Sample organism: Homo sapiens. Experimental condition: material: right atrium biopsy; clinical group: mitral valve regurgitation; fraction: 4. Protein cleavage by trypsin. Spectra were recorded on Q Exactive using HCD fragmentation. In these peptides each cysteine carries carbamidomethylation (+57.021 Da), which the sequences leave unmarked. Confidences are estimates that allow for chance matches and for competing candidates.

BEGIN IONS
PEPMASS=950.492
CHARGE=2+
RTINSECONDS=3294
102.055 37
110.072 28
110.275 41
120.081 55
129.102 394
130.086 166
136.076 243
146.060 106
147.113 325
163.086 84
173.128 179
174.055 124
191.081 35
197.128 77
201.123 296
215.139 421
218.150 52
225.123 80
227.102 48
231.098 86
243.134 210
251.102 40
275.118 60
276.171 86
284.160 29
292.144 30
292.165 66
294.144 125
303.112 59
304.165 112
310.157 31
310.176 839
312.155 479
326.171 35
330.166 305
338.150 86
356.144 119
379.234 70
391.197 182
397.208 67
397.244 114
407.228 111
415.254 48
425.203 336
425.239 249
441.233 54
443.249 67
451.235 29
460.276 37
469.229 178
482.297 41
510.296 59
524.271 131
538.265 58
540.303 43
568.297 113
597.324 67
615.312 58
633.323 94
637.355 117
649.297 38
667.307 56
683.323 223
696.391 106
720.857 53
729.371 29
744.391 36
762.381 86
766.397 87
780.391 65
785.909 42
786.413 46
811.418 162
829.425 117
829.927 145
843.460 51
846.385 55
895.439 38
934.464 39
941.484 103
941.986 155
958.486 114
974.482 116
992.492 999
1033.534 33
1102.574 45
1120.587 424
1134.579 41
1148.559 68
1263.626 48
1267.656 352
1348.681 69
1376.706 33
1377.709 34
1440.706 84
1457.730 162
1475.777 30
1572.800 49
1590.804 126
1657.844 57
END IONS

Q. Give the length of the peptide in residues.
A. It has 15 residues.

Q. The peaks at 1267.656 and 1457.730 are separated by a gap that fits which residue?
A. The peaks are 190.074 apart, matching tryptophan (W) with oxidation to kynurenine with residue mass 190.074.

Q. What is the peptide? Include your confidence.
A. EISLW(+3.99)FKPEELVDYK (confidence 90%)

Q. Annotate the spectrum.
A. 992.492 [y8]; 310.176 [y2]; 312.155 [b3-H2O]; 1120.587 [y9]; 215.139 [a2]; 129.102 [y1-H2O]; 1267.656 [y10]; 425.203 [y3]; 147.113 [y1]; 330.166 [b3]; 201.123 [internal-IS]; 425.239 [b4-H2O]; 136.076 [imm(Y)]; 683.323 [internal-PEELVD]; 243.134 [b2]; 391.197 [internal-SLW(+3.99)]; 173.128 [internal-IS-CO]; 469.229 [internal-PEEL]; 130.086 [y1-NH3]; 1457.730 [y11]; 941.986 [precursor-H2O++ 13C]; 829.927 [y13++ 13C]; 524.271 [y4]; 1590.804 [b13]; 356.144 [internal-PEE]; 829.425 [y13++]; 637.355 [y5]; 974.482 [y8-H2O]; 568.297 [internal-PEELV]; 304.165 [internal-LW(+3.99)]; 941.484 [precursor-H2O++]; 633.323 [b5]; 766.397 [y6]; 762.381 [b6-H2O]; 276.171 [internal-FK]; 338.150 [internal-W(+3.99)F]; 1440.706 [y11-NH3]; 225.123 [b2-H2O]; 443.249 [b4]; 292.165 [y2-H2O]; 780.391 [b6]; 538.265 [internal-SLW(+3.99)F]; 615.312 [b5-H2O]; 1657.844 [y13]; 120.081 [imm(F)]; 720.857 [y11-NH3++]; 1572.800 [b13-H2O]; 1263.626 [b10]; 415.254 [a4]; 227.102 [internal-PE]; 786.413 [y12++ 13C]; 1102.574 [y9-H2O]; 785.909 [y12++]; 1134.579 [b9]; 895.439 [y7]; 102.055 [a1]; 1377.709 [b11 13C]; 1376.706 [b11]; 310.157 [internal-W(+3.99)F-CO]; 1475.777 [b12]; 729.371 [y11++]; 451.235 [internal-LW(+3.99)F]

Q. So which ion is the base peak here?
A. The peak at m/z 992.492 is the ion y8, which here means the last 8 residues (PEELVDYK), charge 1+.

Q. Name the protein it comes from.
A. Nucleoside diphosphate kinase B (NME2, P22392), residues 129 to 143.